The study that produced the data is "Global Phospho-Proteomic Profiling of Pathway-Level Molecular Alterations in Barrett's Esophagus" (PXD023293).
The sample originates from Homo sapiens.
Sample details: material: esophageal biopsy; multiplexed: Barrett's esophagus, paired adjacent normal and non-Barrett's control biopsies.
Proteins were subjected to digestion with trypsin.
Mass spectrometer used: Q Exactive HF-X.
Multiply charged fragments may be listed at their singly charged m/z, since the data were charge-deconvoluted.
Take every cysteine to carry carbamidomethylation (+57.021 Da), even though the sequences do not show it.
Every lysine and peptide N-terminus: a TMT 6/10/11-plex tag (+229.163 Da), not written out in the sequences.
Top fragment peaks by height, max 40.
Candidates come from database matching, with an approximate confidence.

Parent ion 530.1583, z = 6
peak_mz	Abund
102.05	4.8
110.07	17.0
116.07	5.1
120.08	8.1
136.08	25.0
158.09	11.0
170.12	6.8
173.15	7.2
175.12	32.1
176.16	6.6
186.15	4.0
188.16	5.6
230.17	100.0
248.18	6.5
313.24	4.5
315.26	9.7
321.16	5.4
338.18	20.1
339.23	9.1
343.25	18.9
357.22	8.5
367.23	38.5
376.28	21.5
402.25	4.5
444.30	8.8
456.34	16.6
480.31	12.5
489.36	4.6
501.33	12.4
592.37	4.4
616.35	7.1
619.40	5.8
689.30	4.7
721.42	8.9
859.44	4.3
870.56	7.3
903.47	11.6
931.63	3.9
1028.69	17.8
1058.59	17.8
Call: HLLDDNGQDKPVKPPTKK
Certainty: good
Alternatives: none
Mods: only the fixed ones | Calculated monoisotopic mass: 3174.9103 Da | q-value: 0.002 | Protein match: Calpastatin (CAST, P20810) | Position in protein: 620-637 | Observed mass: 3174.906 Da | Residues the ladder does not order: L3-K13, P15-K17
Peak labels:
- 110.07: imm. H
- 230.17: intact tag
- 339.23: a1
- 367.23: b1
- 376.28: y1
- 480.31: b2
- 931.63: y4
- 1028.69: y5